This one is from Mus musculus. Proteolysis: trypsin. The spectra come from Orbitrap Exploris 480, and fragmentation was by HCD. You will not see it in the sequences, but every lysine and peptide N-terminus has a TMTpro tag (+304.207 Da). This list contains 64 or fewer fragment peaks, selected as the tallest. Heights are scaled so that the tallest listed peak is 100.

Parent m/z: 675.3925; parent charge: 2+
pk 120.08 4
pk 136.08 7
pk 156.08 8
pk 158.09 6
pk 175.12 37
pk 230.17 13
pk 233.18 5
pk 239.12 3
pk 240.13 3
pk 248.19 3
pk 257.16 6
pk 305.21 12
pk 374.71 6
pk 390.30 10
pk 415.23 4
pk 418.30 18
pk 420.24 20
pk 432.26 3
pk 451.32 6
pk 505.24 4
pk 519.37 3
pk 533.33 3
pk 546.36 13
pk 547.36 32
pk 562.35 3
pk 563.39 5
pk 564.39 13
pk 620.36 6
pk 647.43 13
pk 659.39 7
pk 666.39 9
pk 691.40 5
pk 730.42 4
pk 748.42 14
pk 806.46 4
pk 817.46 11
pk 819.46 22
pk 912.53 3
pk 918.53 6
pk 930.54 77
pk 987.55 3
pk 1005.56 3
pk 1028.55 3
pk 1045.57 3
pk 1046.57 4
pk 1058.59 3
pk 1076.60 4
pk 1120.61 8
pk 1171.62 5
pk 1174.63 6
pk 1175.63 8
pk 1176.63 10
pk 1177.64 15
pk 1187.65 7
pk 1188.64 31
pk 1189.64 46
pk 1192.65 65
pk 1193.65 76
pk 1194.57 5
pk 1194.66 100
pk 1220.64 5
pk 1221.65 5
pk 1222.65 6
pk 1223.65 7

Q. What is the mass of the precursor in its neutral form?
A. The value is 1348.770 Da, the product of (m/z − 1.00728) and 2.

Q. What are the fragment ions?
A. 175.12 (y1 +R), 432.26 (y4 +SAV), 659.39 (y7 +GAV), 730.42 (y8 +A), 817.46 (y9 +S), 930.54 (y10 +L), 420.24 (b1 +D), 533.33 (b2 +L), 620.36 (b3 +S), 691.40 (b4 +A), 748.42 (b5 +G), 819.46 (b6 +A), 918.53 (b7 +V), 1005.56 (b8 +S), 1076.60 (b9 +A), 158.09 (y1-NH3), 257.16 (y2-NH3), 415.23 (y4-NH3), 912.53 (y10-H2O), 987.55 (b8-H2O), 1058.59 (b9-H2O), 666.39 (prec-H2O^2+), 305.21 (cleaved tag)

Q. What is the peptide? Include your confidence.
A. DLSAGAVSAVR
Conf.: 0.99